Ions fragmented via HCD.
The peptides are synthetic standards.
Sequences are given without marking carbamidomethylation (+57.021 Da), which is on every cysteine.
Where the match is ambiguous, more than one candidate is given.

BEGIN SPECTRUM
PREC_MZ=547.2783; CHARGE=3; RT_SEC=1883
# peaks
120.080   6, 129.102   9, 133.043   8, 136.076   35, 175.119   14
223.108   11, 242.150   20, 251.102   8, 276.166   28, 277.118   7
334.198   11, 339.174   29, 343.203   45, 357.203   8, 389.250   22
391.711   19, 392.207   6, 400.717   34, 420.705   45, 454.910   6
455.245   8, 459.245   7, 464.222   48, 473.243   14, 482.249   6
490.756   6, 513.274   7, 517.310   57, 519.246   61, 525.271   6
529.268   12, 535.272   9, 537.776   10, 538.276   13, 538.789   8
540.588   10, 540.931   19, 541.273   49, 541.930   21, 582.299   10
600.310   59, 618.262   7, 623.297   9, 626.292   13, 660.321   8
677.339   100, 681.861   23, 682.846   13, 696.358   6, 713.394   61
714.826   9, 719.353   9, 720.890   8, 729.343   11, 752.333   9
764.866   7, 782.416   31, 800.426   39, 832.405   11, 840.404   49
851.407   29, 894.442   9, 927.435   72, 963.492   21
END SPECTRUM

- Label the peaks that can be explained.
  {"y1": 175.12, "y2": 276.17, "y3": 389.25, "y4": 517.31, "y5": 677.34, "y5^2": 339.17, "y6": 840.40, "y6^2": 420.71, "y7": 927.44, "y7^2": 464.22, "b4": 513.27, "b5": 600.31, "b6": 713.39, "b6^2": 357.20, "b7": 800.43, "b7^2": 400.72, "b8": 963.49, "b8^2": 482.25, "b10^2": 626.29, "b5-18": 582.30, "b7-18": 782.42, "b7-18^2": 391.71, "b7-17^2": 392.21, "b8-18^2": 473.24, "precursor-18^3": 541.27, "internal SY-28": 223.11, "internal QL": 242.15, "internal SY": 251.10, "imm(C(cam))": 133.04, "imm(Y)": 136.08}

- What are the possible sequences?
  QRLDSISYCQLTR
Confidence in the match: 99%
Not ruled out: none found

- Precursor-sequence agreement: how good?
  Error -1.0 ppm vs. calculated m/z 547.2789.

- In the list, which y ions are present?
  y1, y2, y3, y4, y5, y6 and y7.